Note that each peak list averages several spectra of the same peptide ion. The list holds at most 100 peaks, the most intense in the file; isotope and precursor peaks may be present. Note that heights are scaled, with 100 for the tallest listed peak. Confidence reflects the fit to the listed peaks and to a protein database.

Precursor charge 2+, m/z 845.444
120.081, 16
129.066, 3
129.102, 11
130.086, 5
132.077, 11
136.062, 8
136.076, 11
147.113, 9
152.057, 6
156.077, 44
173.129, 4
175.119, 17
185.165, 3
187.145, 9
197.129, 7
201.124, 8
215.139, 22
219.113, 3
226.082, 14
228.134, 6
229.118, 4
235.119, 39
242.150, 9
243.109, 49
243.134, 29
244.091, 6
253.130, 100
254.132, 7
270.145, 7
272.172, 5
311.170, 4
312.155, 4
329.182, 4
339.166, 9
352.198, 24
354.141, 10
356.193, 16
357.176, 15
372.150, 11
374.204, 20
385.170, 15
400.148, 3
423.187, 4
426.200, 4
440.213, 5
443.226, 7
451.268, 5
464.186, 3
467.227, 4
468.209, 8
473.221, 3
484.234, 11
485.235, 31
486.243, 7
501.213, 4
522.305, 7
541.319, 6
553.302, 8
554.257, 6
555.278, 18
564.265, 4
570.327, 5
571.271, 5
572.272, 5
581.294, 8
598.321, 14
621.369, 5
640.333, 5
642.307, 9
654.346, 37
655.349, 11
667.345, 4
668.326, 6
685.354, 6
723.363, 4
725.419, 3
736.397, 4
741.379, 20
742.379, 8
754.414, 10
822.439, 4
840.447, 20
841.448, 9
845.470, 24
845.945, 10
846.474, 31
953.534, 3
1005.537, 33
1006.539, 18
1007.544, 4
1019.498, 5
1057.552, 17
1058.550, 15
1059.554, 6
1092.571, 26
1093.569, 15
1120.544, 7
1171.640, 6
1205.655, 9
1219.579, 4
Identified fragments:
156.077  y1
215.139  a2
235.119  y2-H2O
243.134  b2
253.130  y2
254.132  y2 isotope
270.145  int(PAT)
329.182  a3
339.166  b3-H2O
352.198  y3
354.141  int(ENQ-H2O)
356.193  int(NQL)
357.176  b3
372.150  int(ENQ)
385.170  int(PATD)
443.226  int(NQLS)
451.268  y4
467.227  b4-H2O
468.209  b4-NH3
484.234  int(PATDV)
485.235  b4
486.243  b4 isotope
522.305  y5
555.278  int(PATDVA)
570.327  a5
581.294  b5-NH3
598.321  b5
621.369  y6
668.326  b6-NH3
685.354  b6
736.397  y7
1005.537  y10
1006.539  y10 isotope
1007.544  y10 2nd isotope
1092.571  y11
1093.569  y11 isotope
1205.655  y12
First choice: LENQLSPATDVAVVPH, 0.99
Mods: none
Intensity explained: 51%
Source protein: Lipopolysaccharide assembly protein A (lapA, P0ACV4)
Residues whose order the peaks leave open: L1-E2, P7-T9

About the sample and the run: The sample was taken from Escherichia coli. Acquired with HCD fragmentation.